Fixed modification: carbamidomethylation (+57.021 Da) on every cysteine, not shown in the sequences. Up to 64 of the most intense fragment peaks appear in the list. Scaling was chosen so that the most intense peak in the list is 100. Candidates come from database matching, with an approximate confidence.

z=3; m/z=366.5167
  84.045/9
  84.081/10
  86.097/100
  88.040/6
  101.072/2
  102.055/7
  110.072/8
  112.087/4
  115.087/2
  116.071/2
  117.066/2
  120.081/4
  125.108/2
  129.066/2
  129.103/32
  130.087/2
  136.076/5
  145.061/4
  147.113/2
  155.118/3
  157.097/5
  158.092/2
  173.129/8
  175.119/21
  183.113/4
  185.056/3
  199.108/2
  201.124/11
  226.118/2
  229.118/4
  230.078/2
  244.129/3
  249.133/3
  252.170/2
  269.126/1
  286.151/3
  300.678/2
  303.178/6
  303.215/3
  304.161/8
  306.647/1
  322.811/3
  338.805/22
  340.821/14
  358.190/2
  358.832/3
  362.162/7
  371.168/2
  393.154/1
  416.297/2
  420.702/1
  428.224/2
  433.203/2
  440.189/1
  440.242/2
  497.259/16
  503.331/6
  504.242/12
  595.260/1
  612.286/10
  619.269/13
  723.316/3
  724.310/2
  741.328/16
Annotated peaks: immonium L/I at 86.097, internal GV-CO at 129.103, y1 at 175.119, y6 at 741.328, y4 at 497.259, b2 at 201.124, y5 at 612.286, immonium E-H2O at 84.045, a2 at 173.129, immonium H at 110.072, immonium E at 102.055, y6-H2O++ at 362.162, immonium D at 88.040, y2 at 303.178, internal GV at 157.097, internal VE at 229.118, b2-H2O at 183.113, immonium R-NH3 at 112.087, internal SG at 145.061, y6-H2O at 723.316, internal SGV at 244.129, y2-NH3 at 286.151, y4++ at 249.133, y3 at 440.242, y1-NH3 at 158.092, internal SGV-H2O at 226.118, internal SG-CO at 117.066, immonium Q at 101.072, y6++ at 371.168, y5++ at 306.647, y7++ at 420.702, y5-NH3 at 595.260
Rank 1: LSGVEDGHQR
How sure: near certain, 99%
Precursor mass error: +1.9 ppm
Cleavages seen: 8 of 9
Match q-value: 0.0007
From protein: Collagen alpha-1(XV) chain (COL15A1, P39059)

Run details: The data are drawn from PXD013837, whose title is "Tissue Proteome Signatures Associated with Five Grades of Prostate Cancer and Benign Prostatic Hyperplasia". Organism(s): Homo sapiens. Protein digestion was performed with trypsin. The measurements used Q Exactive as the mass spectrometer and HCD for fragmentation.